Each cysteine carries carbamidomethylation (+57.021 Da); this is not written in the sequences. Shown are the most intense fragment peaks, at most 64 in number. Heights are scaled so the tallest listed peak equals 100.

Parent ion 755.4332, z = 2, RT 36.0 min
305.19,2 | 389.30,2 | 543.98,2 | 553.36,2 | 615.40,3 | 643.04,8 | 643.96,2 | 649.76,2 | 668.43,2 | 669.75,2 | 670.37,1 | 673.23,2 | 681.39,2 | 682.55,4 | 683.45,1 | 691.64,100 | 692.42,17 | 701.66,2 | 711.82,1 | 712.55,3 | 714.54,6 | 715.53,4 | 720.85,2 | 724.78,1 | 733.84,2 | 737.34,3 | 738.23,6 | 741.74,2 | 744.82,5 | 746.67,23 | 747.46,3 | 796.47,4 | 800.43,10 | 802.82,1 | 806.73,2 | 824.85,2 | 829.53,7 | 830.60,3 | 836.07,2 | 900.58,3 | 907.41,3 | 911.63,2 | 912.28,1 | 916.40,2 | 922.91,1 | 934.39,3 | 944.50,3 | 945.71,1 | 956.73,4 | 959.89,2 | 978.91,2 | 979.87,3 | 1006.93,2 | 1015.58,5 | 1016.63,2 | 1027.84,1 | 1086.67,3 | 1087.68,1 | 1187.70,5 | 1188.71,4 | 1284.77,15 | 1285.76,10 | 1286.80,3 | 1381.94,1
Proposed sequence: KPPTAADDVLLLTR [0.99]
Matched intensity: 63% | Cleavages seen: 10 of 13 | Species: Trypanosoma brucei
Peak annotations: 691.64 [y13^2]; 746.67 [prec-H2O^2]; 1284.77 [y12]; 1285.76 [y12 iso1]; 643.04 [y12^2]; 829.53 [y7]; 714.54 [y6]; 1015.58 [y9]; 1187.70 [y11]; 1188.71 [y11 iso1]; 796.47 [b8]; 830.60 [y7 iso1]; 1086.67 [y10]; 944.50 [y8]; 615.40 [y5]; 305.19 [b3-H2O]; 681.39 [b7]; 389.30 [y3]; 1016.63 [y9 iso1]; 1087.68 [y10 iso1]

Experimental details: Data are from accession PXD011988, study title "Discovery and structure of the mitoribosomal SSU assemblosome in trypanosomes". The sample was sourced from Trypanosoma brucei brucei TREU927. Sample details: strain: TREU927; material: affinity-purified mitoribosomal small subunit assembly intermediate. Protein digestion was performed with trypsin. Instrument used: LTQ Orbitrap Elite. Fragment masses are of low resolution, good to about 0.5 m/z.